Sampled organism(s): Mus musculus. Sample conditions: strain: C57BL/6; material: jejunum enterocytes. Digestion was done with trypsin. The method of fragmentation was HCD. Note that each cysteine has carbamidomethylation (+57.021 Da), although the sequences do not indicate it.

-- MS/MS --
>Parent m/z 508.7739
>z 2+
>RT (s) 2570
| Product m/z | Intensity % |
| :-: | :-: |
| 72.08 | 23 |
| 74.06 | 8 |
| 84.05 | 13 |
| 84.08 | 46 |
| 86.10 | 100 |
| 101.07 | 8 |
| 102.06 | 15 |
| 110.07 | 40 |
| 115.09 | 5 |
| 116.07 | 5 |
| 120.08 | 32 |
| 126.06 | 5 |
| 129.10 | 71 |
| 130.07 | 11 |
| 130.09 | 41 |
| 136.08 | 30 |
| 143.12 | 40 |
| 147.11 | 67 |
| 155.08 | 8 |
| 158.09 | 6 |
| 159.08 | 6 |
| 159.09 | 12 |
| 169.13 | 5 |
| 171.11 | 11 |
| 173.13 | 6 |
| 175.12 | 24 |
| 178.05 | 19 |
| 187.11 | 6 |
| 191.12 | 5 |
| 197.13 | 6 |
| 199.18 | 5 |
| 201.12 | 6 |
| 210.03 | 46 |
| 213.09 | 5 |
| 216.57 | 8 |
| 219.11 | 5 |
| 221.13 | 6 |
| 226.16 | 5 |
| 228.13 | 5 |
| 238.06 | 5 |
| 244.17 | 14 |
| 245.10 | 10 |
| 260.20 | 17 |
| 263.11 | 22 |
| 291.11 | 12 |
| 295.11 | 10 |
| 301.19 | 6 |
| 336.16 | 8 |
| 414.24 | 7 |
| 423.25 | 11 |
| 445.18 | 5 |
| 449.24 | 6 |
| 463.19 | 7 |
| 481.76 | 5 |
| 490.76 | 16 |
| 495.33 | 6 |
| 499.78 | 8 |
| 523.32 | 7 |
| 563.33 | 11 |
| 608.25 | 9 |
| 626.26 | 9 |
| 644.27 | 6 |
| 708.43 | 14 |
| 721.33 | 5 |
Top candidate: [Acetyl]-EHTAYLIK
Match confidence: 70%
Other possibilities: none
Precursor neutral mass: 1015.533 Da
Peak assignments: {"imm(T)": 74.06, "imm(E-H2O)": 84.05, "imm(K-NH3)": 84.08, "imm(L/I)": 86.10, "imm(E)": 102.06, "imm(H)": 110.07, "y1-H2O": 129.10, "y1-NH3": 130.09, "imm(Y)": 136.08, "y1": 147.11, "y2": 260.20, "b2-H2O": 291.11, "int(TAY)": 336.16, "y7-H2O^2+": 414.24, "y7^2+": 423.25, "int(TAYL)": 449.24, "b4-H2O": 463.19, "b5-H2O": 626.26, "b5": 644.27, "y6": 708.43}